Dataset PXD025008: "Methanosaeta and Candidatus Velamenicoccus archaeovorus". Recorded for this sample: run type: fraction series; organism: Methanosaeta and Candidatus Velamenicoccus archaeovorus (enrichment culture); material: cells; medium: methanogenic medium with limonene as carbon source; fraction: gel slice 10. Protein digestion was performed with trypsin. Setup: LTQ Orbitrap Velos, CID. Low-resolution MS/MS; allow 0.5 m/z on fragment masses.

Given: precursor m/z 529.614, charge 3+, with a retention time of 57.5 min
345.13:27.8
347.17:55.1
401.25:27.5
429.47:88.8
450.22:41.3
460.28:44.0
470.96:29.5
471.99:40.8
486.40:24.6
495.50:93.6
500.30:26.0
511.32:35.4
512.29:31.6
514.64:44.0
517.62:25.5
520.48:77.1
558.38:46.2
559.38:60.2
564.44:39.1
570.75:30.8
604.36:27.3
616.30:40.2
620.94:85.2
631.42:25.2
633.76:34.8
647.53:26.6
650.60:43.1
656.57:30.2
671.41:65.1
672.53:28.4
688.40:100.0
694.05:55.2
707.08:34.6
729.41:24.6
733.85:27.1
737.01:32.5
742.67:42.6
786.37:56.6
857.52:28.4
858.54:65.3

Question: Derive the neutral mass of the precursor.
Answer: 1585.820 Da, which is the difference m/z − 1.00728 multiplied by 3.

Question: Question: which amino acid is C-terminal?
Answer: Lysine, K.

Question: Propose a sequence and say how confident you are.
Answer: AESAQELGLEVLAEK
Est. probability: 99%
Also possible: -

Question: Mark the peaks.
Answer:
m/z 347.17: y3
m/z 401.25: y7++
m/z 450.22: b9++
m/z 460.28: y4
m/z 486.40: y9++
m/z 514.64: b10++
m/z 559.38: y5
m/z 564.44: b11++
m/z 616.30: b6
m/z 620.94: b12++
m/z 647.53: b13-H2O++
m/z 650.60: y12++
m/z 656.57: b13++
m/z 688.40: y6
m/z 694.05: y13++
m/z 729.41: b7
m/z 786.37: b8
m/z 858.54: y8

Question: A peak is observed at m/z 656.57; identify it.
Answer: The peak at m/z 656.57 belongs to b13++, i.e. the first 13 residues (AESAQELGLEVLA), charge 2+.

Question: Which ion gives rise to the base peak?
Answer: The peak at m/z 688.40 is the ion y6, which here means the last 6 residues (EVLAEK), charge 1+.

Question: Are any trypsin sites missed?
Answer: Missed sites: 0.